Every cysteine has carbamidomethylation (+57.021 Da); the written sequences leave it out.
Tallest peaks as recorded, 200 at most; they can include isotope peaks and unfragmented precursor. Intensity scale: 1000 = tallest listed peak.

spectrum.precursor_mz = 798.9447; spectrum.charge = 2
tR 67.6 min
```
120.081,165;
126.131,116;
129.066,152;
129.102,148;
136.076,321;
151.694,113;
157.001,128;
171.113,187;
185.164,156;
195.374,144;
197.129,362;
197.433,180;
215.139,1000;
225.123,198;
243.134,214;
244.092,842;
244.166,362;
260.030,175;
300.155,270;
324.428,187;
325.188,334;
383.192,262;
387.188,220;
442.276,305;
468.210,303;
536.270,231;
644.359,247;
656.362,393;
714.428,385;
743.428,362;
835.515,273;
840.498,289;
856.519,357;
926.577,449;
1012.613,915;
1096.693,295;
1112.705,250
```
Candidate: EIGADVGVIVSEALPK
Match probability: 0.90
Formula: C71H121N17O24
Monoisotopic mass: 1595.8770 Da
Explained intensity: 48%
Residues the ladder does not order: E1-I2, A4-V6, G7-V8, S11-L14, P15-K16
Assignments:
m/z 215.139: a(2)
m/z 1012.613: y(10)
m/z 244.092: internal GAD
m/z 244.166: y(2)
m/z 743.428: y(7)
m/z 856.519: y(8)
m/z 468.210: b(5)-H2O
m/z 300.155: b(3)
m/z 644.359: y(6)
m/z 387.188: internal VSEA
m/z 243.134: b(2)
m/z 225.123: b(2)-H2O
m/z 129.102: y(1)-H2O

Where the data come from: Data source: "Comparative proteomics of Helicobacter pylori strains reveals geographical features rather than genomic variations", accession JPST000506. Recorded for this sample: organism: Helicobacter pylori. The proteins underwent trypsin digestion.